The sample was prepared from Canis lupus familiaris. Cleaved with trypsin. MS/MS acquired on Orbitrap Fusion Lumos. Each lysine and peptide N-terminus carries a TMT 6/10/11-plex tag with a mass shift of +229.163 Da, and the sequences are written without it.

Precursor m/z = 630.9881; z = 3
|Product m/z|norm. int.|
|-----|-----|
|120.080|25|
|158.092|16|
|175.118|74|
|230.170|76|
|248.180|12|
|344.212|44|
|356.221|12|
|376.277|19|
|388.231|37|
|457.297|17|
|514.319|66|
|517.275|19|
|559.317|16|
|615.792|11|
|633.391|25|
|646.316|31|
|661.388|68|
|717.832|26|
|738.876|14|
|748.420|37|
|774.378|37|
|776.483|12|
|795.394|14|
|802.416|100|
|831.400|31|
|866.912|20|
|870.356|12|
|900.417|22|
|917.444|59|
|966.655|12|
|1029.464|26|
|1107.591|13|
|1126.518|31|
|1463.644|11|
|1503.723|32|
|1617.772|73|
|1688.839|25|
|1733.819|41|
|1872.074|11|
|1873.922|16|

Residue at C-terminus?
Arginine, R.

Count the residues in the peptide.
Peptide length = 14 residues.

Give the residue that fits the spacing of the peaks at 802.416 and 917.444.
Gap: 115.028 | Match: aspartate (D) | Residue mass: 115.027

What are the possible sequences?
NLGFSPEDREENVR
ID confidence: 0.99

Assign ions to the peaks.
ion	m/z
imm. F	120.080
y1-NH3	158.092
y1	175.118
whole tag	230.170
b1	344.212
y3	388.231
b2	457.297
b3	514.319
y4	517.275
y10++	615.792
a4	633.391
y5	646.316
b4	661.388
y12++	717.832
b5	748.420
y13++	774.378
y6	802.416
y7-NH3	900.417
y7	917.444
y8-NH3	1029.464
y9-NH3	1126.518
b11	1503.723
b12	1617.772

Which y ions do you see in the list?
y1, y3, y4, y5, y6, y7, y10, y12 and y13.

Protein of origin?
3'-phosphoadenosine 5'-phosphosulfate synthase 1 (PAPSS1, A0A8C0TDV7), residues 136 to 149.